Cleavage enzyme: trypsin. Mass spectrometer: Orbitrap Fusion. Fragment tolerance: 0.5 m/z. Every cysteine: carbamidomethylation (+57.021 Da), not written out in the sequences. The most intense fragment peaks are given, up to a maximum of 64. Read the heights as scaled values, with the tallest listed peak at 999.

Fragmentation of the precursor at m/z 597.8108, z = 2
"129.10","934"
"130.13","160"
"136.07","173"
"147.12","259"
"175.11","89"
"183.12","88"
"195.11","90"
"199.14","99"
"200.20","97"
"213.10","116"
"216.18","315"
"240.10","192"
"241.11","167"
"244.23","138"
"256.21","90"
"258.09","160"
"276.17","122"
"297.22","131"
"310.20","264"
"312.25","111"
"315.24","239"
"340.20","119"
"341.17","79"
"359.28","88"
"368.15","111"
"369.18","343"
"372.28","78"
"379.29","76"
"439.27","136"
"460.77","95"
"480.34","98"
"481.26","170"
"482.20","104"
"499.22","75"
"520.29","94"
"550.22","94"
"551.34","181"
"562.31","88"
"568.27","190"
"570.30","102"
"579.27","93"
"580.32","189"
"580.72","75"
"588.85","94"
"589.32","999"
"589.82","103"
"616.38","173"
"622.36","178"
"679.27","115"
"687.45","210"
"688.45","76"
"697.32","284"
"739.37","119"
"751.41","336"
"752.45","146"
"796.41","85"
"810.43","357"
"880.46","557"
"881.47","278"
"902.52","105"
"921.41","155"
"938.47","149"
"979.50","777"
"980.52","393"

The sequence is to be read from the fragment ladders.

The precursor appears at m/z 597.8108 with charge 2+; its neutral mass is 1193.607 Da.

y series, read from the C-terminus, starting from water plus a proton (19.018):
y1 175.11: +156.09 = R
y3 379.29: +204.18 = a mass that would fit F + G, or G + M(+15.99)
y4 480.34: +101.05 = T
y5 551.34: +71.00 = A
y6 622.36: +71.02 = A
y7 751.41: +129.05 = E
y8 880.46: +129.05 = E
y9 979.50: +99.04 = V
Interval from the last y ion to the full peptide (MH+): 215.11 = a mass that would fit K/Q + S, or N + T

Series: b; read from: N-terminus; start: a proton (1.007):
b2 216.18: +215.17 = a mass that would fit K/Q + S, or N + T
b3 315.24: +99.06 = V

Combined: [215.17 Da]VEEAAT[204.18 Da]R. These steps give only the mass of each gap.

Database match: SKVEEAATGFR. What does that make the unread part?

Gap 215.17 -> SK (215.127)
Gap 204.18 -> GF (204.090)
Its calculated mass is 1193.604 Da, and the precursor gives 1193.607.

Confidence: 99%
Assigned peaks: 175.11 (y(1)); 199.14 (b(2)-NH3); 216.18 (b(2)); 276.17 (y(5)++); 297.22 (b(3)-H2O); 315.24 (b(3)); 379.29 (y(3)); 480.34 (y(4)); 551.34 (y(5)); 588.85 (parent-H2O++); 616.38 (a(6)); 622.36 (y(6)); 687.45 (a(7)); 697.32 (b(7)-H2O); 751.41 (y(7)); 752.45 (y(7) isotope); 880.46 (y(8)); 881.47 (y(8) isotope); 979.50 (y(9)); 980.52 (y(9) isotope)